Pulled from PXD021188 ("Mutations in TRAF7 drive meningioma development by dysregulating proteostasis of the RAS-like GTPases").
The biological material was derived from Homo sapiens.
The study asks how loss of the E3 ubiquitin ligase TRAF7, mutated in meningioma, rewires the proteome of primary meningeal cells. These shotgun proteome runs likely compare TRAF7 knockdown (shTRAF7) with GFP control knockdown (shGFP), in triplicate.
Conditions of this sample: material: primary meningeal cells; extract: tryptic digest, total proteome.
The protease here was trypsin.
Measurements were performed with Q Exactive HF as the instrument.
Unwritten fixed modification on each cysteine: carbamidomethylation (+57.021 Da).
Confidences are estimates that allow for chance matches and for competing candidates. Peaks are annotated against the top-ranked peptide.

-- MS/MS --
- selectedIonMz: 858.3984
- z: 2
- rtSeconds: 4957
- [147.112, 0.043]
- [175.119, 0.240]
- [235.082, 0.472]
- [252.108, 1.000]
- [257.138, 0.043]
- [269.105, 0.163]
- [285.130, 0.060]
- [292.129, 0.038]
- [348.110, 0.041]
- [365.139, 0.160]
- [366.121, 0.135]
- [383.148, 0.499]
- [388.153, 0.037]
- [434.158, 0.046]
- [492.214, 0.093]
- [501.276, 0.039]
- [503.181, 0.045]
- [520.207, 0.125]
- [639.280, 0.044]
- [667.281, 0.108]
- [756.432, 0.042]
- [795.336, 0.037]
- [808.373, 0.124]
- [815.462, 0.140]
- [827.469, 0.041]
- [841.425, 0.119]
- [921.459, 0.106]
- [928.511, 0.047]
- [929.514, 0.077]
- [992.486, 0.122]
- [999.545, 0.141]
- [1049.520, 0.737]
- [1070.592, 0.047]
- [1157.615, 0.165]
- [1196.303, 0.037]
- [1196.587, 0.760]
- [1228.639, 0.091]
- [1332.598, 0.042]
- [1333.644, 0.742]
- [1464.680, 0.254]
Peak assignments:
y1 +R: 175.119
y7: 808.373
y8 +I: 921.459
y10 +GA: 1049.520
y11 +F: 1196.587
y12 +H: 1333.644
y13 +M: 1464.680
b2 +NH: 252.108
b3 +M: 383.148
b4 +H: 520.207
b5 +F: 667.281
b7 +GA: 795.336
b2-17: 235.082
b3-18: 365.139
b3-17: 366.121
b4-17: 503.181
a4: 492.214
a5: 639.280
internal HM: 269.105
First choice: NHMHFGAITCAMGIR (firm)
Modified residues: only the fixed ones
Molecular formula: C72H114N24O19S3
Intensity explained: 80%
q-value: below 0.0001
Source protein: FACT complex subunit SPT16 (SUPT16H, Q9Y5B9)
Position in protein: 264-278
Stretches of unproven order: N1-H2, G6-A7, T9-I14